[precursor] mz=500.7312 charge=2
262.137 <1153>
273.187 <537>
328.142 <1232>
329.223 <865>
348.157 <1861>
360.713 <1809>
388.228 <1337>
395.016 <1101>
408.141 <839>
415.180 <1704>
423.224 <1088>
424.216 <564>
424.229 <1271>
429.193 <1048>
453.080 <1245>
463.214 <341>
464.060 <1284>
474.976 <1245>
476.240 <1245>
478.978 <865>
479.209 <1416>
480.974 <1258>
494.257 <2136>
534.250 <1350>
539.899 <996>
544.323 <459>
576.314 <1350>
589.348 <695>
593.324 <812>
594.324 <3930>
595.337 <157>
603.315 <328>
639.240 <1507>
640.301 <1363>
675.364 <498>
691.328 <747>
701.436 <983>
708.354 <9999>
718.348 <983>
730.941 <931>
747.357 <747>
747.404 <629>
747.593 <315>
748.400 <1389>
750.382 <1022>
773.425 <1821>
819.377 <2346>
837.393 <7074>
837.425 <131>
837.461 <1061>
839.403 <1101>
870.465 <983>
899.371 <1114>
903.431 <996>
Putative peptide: YEDVAFEK
Match probability: 99%
Runners-up: n/a
Bond coverage: 5 of 7 | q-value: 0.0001 | Measured neutral mass: 999.448 Da
Matched peaks: {"b3+": 408.141, "internal EDVA": 415.180, "y3+": 423.224, "y4-H2O+": 476.240, "y4+": 494.257, "y5-NH3+": 576.314, "y5+": 593.324, "y6-NH3+": 691.328, "y6+": 708.354, "y7-H2O+": 819.377, "y7+": 837.393}

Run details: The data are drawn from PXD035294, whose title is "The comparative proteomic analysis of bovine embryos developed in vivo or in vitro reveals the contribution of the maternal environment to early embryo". The material is from Bos taurus. The study compares the proteome of bovine embryos developed in vivo (recovered from superovulated, inseminated donors) with embryos produced in vitro, to assess the maternal contribution to early development. Pools of 4 grade-1 embryos at five stages (4-6 cell, 8-12 cell, morula, compact morula, blastocyst) were analysed by label-free quantitative nanoLC-MS/MS, with 3-4 pools per origin and stage. Sample details: material: pool of 4 embryos; time: 8-12 cell stage. The protein sample was treated with trypsin for digestion. The mass spectrometer was timsTOF.